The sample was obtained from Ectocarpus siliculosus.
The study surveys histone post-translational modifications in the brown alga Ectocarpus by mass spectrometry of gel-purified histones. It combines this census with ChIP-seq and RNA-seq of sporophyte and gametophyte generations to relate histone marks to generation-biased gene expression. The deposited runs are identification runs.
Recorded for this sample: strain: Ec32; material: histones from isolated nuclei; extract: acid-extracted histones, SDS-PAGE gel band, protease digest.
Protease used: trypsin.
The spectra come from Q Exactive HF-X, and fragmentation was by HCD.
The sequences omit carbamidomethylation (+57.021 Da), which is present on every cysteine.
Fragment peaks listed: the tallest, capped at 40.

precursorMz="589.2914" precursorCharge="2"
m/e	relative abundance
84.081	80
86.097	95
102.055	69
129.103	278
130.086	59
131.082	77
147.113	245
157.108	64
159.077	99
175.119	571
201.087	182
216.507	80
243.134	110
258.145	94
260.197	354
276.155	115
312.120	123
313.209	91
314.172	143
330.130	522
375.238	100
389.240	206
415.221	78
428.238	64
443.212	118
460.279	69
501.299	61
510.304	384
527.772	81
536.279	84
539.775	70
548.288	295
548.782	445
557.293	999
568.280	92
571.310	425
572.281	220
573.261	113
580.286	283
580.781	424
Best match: RRDDAM(+15.99)IER - probable, 90%
Molecular formula: C45H80N18O17S
Error: +1.1 ppm
Bond coverage: 3 of 8
From protein: Cytochrome b-c1 complex subunit Rieske, mitochondrial (QCR, D7FK16)
Position in protein: 155-163
Precursor neutral mass: 1176.568 Da
Order taken from the database: D4-E8
Identified fragments: 175.119 y1 | 313.209 b2 | 428.238 b3 | 157.108 y1-18 | 557.293 parent-64^2 | 580.286 parent-18^2 | 580.781 parent-17^2 | 86.097 imm. L/I | 102.055 imm. E